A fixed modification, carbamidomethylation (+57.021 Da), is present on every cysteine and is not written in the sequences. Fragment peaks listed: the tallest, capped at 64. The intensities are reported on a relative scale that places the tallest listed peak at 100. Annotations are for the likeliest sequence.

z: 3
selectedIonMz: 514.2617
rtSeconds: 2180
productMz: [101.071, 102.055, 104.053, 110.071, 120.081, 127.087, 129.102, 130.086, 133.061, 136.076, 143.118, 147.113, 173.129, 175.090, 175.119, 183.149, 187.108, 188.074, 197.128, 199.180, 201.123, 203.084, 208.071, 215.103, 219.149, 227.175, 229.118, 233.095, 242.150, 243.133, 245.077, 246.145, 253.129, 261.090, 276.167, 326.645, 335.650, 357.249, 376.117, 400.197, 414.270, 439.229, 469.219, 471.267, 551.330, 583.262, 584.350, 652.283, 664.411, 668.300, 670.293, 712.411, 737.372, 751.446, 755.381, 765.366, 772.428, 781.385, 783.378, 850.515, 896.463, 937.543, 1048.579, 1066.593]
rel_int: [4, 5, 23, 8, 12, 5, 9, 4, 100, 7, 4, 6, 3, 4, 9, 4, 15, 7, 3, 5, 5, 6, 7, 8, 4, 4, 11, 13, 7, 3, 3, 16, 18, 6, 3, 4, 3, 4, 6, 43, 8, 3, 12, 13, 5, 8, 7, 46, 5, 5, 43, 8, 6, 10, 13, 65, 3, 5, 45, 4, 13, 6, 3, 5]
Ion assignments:
102.055	E immonium
104.053	M immonium
110.071	H immonium
129.102	y1-H2O
130.086	y1-NH3
147.113	y1
233.095	a2
261.090	b2
276.167	y5^2
357.249	y3
376.117	b3
414.270	y4
551.330	y5
664.411	y6
751.446	y7
850.515	y8
937.543	y9
1048.579	y10-H2O
1066.593	y10
Best candidate: MEDVESVSLHGPLK (very high)
Elemental formula: C66H109N17O23S
Precursor mass error: +1.9 ppm
Matched intensity: 18%
Cleavages seen: 11 of 13
Source protein: Thioredoxin reductase (trxB, P9WHH1)
Precursor neutral mass: 1539.763 Da
Order not fixed by the main ion series: M1-E2, P12-L13

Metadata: Species listed for the study: Homo sapiens and Mycobacterium tuberculosis H37Rv. Conditions of this sample: material: exhaled breath condensate; extract: total protein, trypsin digest. The digesting enzyme was trypsin. The instrument was Q Exactive HF-X.